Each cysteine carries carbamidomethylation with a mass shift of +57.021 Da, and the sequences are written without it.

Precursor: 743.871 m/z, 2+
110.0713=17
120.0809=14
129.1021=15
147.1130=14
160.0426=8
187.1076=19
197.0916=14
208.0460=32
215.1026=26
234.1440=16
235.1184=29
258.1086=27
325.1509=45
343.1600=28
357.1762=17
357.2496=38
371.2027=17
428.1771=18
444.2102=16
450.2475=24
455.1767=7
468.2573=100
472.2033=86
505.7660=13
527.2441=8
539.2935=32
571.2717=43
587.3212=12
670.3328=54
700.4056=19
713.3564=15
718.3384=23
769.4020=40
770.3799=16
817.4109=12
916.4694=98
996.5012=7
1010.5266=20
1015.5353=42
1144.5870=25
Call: (+26)-TSQEVFVMAPHSK
Confidence in the match: 90%
Mods: an acetaldehyde adduct on the N-terminus; Theoretical neutral mass: 1485.7286 Da; Share of listed intensity explained: 82%; Bond coverage: 11 of 12; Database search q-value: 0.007; Source protein: Vitellogenin (NEMVEDRAFT_v1g205229, A7S177); Residues: 1014-1026; Precursor neutral mass: 1485.727 Da; Order not shown by the fragments: T1-S2
Identified fragments:
110.0713=17 = imm(H)
120.0809=14 = imm(F)
129.1021=15 = y1-H2O
147.1130=14 = y1
160.0426=8 = n/a
187.1076=19 = a2
197.0916=14 = b2-H2O
208.0460=32 = n/a
215.1026=26 = b2
234.1440=16 = y2
235.1184=29 = internal PH
258.1086=27 = internal QE
325.1509=45 = b3-H2O
343.1600=28 = b3
357.1762=17 = internal QEV
357.2496=38 = n/a
371.2027=17 = y3
428.1771=18 = n/a
444.2102=16 = a4
450.2475=24 = y4-H2O
455.1767=7 = b4-NH3
468.2573=100 = y4
472.2033=86 = b4
505.7660=13 = n/a
527.2441=8 = n/a
539.2935=32 = y5
571.2717=43 = b5
587.3212=12 = n/a
670.3328=54 = y6
700.4056=19 = n/a
713.3564=15 = n/a
718.3384=23 = b6
769.4020=40 = y7
770.3799=16 = n/a
817.4109=12 = b7
916.4694=98 = y8
996.5012=7 = n/a
1010.5266=20 = n/a
1015.5353=42 = y9
1144.5870=25 = y10

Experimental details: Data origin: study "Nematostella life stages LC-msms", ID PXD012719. Sampled organism(s): Nematostella vectensis. Digestion of the proteins employed trypsin. Instrument and fragmentation method: Q Exactive, HCD.